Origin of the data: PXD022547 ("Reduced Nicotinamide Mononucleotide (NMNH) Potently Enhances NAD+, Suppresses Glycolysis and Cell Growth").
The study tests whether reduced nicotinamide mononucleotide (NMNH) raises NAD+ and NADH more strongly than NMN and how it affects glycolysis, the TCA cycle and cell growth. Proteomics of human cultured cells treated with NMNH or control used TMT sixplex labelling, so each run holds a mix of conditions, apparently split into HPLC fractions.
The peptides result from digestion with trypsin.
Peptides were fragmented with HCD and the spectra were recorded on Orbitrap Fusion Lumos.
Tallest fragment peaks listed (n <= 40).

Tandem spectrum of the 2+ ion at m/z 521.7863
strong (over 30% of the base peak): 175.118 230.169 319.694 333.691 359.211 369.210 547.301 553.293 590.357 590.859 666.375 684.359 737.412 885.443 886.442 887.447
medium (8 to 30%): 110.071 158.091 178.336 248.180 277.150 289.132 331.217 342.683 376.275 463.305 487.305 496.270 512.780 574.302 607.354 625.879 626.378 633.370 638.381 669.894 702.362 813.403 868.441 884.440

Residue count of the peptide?
It contains 7 residues.

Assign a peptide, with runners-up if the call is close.
(+229.16)-EHGIAMR (high)

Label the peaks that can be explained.
immonium H	110.071
y1-17	158.091
y1	175.118
cleaved tag	230.169
y2-17	289.132
a1	331.217
b4^2	333.691
y6^2	342.683
b1	359.211
b5^2	369.210
b2	496.270
parent-18^2	512.780
y5	547.301
b3	553.293
a4	638.381
b4	666.375
y6	684.359
b5	737.412

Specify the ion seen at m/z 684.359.
m/z 684.359 is due to y6, that is, the last 6 residues (HGIAMR), charge 1+.

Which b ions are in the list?
b1, b2, b3, b4 and b5.

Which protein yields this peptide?
COX assembly mitochondrial protein 2 homolog (CMC2, Q9NRP2), residues 61 to 67.